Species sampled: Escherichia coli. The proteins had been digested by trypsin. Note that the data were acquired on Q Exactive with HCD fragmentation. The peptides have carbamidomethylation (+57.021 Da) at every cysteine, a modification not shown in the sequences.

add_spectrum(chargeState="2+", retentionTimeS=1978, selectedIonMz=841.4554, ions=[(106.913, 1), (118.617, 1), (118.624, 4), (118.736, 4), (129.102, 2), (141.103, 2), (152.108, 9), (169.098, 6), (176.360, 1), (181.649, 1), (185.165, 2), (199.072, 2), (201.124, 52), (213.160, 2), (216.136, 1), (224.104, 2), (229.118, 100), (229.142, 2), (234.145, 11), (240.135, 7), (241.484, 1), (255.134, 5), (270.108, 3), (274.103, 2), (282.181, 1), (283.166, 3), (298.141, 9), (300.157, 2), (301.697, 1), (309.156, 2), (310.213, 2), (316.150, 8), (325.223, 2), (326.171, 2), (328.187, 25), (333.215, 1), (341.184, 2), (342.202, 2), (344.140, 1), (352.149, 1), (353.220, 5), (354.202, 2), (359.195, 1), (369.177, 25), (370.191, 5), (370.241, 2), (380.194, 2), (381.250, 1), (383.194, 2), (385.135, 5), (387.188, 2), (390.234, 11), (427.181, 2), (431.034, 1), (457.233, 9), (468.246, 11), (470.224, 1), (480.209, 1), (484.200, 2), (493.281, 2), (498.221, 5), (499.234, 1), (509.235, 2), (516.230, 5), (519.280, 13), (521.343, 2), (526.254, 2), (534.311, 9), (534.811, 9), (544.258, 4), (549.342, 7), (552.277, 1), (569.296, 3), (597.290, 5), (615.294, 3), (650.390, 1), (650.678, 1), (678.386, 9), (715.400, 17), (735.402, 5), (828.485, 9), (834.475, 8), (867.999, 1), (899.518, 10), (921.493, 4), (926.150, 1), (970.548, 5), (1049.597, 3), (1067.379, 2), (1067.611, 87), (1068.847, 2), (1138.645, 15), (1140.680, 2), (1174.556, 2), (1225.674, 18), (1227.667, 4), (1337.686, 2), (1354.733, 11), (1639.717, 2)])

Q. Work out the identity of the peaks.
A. 234.145 is y2 +SK, 333.215 is y3 +V, 390.234 is y4 +G, 519.280 is y5 +E, 715.400 is y6 +K(cr), 828.485 is y7 +L, 899.518 is y8 +A, 970.548 is y9 +A, 1067.611 is y10 +P, 534.311 is y10++, 1138.645 is y11 +A, 1225.674 is y12 +S, 1354.733 is y13 +E, 229.118 is b2 +DL, 328.187 is b3 +V, 457.233 is b4 +E, 544.258 is b5 +S, 615.294 is b6 +A, 129.102 is y1-H2O, 216.136 is y2-H2O, 1049.597 is y10-H2O, 1337.686 is y13-NH3, 526.254 is b5-H2O, 597.290 is b6-H2O, 201.124 is a2, 141.103 is int. AP-CO, 169.098 is int. AP, 185.165 is int. LV-CO, 213.160 is int. LV, 240.135 is int. APA, 298.141 is int. VES-H2O, 310.213 is int. LK(cr), 316.150 is int. VES, 326.171 is int. K(cr)E, 342.202 is int. LVE, 353.220 is int. PAAL, 381.250 is int. ALK(cr), 383.194 is int. K(cr)EG, 387.188 is int. VESA, 549.342 is int. PAALK(cr), 678.386 is int. PAALK(cr)E, 534.811 is y10++ isotope

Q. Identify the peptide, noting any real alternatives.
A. DLVESAPAALK(cr)EGVSK 0.99

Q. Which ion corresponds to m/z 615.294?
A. Assignment for m/z 615.294: b6, i.e. the first 6 residues (DLVESA), charge 1+.

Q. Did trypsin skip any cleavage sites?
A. Zero missed sites.

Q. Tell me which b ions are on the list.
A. b2, b3, b4, b5 and b6.

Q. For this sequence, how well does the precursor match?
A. Theory gives m/z 841.4540; the error is then +1.7 ppm.